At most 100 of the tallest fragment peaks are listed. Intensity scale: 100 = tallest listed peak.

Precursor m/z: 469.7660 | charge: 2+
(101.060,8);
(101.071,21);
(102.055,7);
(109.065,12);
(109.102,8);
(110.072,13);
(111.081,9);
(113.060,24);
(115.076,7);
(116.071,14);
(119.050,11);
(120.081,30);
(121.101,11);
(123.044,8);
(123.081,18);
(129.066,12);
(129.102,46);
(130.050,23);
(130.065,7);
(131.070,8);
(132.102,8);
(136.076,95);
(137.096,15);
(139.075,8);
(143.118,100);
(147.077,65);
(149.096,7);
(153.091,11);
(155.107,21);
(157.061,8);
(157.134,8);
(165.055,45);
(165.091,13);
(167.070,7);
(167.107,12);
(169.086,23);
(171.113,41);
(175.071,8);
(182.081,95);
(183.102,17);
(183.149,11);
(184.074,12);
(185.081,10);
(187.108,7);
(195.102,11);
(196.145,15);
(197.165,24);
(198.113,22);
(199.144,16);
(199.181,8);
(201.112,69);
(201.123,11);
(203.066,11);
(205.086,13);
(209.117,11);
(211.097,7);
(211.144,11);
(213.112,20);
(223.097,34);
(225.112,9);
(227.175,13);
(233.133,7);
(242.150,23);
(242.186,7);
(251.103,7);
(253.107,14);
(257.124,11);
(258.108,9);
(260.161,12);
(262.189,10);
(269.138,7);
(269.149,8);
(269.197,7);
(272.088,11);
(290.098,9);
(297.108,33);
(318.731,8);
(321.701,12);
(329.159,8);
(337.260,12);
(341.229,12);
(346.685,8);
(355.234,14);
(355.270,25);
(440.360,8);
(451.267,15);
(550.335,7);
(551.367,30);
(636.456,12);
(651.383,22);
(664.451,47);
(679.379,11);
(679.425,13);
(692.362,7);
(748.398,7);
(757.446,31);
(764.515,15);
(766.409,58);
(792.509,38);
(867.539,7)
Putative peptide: KLIISSDY - 95%
Modifications: none | Theoretical neutral mass: 937.5120 Da | Precursor error: +5.7 ppm | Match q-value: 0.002 | Protein: Peptidyl-prolyl cis-trans isomerase FKBP1A (Fkbp1a, P26883) | Protein positions: 74-81 | Organism: Mus musculus | Precursor neutral mass: 937.517 Da | Order taken from the database: K1-L2, I4-S6
Ion assignments: imm(Y) 136.076 | y1+ 182.081 | b2+ 242.186 | y2+ 297.108 | b3-H2O+ 337.260 | b3+ 355.270 | b7+ 757.446

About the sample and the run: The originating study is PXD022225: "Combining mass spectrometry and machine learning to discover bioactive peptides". Species of origin: Mus musculus. The sample: material: brain; strain: C57BL/KS; genotype: Lepr db/+; health: lean control; time: age 15 weeks. Which protease was used? None; the peptides were measured undigested. Spectra were acquired by HCD fragmentation.